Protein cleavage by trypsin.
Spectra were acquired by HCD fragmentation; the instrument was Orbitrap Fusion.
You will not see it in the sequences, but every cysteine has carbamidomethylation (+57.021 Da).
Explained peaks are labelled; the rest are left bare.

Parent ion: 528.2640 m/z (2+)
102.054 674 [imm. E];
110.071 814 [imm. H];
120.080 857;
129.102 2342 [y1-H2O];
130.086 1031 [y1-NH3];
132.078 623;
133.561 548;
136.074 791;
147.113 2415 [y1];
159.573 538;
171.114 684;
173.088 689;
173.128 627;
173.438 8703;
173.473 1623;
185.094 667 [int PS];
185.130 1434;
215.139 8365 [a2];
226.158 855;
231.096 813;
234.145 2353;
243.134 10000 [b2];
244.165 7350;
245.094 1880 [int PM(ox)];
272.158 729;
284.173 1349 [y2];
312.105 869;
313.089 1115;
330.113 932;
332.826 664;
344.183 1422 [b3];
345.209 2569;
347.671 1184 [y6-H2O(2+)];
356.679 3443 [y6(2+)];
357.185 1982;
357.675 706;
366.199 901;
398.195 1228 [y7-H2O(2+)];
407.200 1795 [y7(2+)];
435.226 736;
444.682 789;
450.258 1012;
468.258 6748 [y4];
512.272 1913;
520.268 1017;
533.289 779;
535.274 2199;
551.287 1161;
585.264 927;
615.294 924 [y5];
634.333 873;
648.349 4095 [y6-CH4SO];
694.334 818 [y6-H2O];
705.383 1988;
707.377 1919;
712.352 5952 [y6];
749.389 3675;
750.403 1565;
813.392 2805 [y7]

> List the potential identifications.
LETPM(ox)PSHK, high

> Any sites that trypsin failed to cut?
No.

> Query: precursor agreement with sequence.
Calculated m/z 528.2631 implies an error of +1.6 ppm.

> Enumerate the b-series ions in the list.
b2 and b3.

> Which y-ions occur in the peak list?
y1, y2, y4, y5, y6 and y7.